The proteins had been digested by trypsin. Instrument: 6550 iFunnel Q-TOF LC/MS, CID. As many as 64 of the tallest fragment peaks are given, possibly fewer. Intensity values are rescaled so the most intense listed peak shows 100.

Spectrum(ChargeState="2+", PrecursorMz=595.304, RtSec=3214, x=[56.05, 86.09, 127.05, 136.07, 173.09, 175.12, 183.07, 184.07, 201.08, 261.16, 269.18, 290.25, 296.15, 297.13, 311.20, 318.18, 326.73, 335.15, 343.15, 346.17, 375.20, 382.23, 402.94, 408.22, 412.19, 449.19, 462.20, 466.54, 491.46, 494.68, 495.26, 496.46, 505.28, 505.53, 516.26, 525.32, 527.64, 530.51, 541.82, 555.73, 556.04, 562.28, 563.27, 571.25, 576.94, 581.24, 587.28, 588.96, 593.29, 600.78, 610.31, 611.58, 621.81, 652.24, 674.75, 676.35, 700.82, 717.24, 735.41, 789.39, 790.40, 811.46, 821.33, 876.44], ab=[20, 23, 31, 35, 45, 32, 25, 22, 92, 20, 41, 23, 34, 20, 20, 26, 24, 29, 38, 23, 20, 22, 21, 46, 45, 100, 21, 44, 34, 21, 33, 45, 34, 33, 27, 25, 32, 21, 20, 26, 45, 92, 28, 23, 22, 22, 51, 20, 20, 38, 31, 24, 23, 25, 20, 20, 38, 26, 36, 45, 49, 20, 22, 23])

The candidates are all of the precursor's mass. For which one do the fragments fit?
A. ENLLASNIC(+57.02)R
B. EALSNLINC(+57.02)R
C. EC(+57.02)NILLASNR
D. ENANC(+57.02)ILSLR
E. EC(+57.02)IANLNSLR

B, namely EALSNLINC(+57.02)R. Compare the matched b and y ions: 3 for A, 8 for B, 1 for C, 1 for D and 1 for E.

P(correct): 99%
Annotated peaks: {"86.09": "immonium L/I", "175.12": "y1", "183.07": "b2-18", "201.08": "b2", "335.15": "y2", "449.19": "y3", "495.26": "y8^2", "562.28": "y4", "610.31": "b6-18", "789.39": "y6", "876.44": "y7"}